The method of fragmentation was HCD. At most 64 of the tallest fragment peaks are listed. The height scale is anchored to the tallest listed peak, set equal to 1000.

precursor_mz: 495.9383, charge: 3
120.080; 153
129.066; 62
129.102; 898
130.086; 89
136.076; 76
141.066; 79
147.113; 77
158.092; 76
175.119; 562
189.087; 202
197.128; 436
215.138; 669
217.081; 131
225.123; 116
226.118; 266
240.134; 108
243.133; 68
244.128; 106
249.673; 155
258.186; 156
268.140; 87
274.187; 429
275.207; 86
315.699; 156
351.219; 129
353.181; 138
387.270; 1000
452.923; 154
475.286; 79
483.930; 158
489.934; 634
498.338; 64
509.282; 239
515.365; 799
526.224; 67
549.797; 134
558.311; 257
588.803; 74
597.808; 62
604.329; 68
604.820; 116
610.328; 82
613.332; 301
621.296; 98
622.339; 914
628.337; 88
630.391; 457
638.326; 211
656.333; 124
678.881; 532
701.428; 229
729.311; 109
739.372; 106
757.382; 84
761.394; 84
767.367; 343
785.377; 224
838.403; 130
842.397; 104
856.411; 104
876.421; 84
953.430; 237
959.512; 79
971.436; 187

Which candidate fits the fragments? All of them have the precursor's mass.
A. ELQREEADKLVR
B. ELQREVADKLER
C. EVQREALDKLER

Answer: A
Number of matched b and y ions: 18 for A, 7 for B and 2 for C.

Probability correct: 99%
Fragment annotation: y1-NH3 (158.09), y1 (175.12), a2 (215.14), b2-H2O (225.12), b2 (243.13), internal DK (244.13), y4-NH3^2+ (249.67), y4^2+ (258.19), y2 (274.19), y5^2+ (315.70), y6^2+ (351.22), b3-H2O (353.18), y3 (387.27), y11^3+ (452.92), precursor-H2O^3+ (489.93), y4-NH3 (498.34), b4-H2O (509.28), y4 (515.37), y9-NH3^2+ (549.80), y9^2+ (558.31), b10-H2O^2+ (597.81), y10-H2O^2+ (613.33), y10^2+ (622.34), a5 (628.34), y5 (630.39), b5-H2O (638.33), b5 (656.33), y11^2+ (678.88), y6 (701.43), a6 (757.38), b6-H2O (767.37), b6 (785.38), b7-H2O (838.40), b7 (856.41), b8-H2O (953.43), y8 (959.51), b8 (971.44)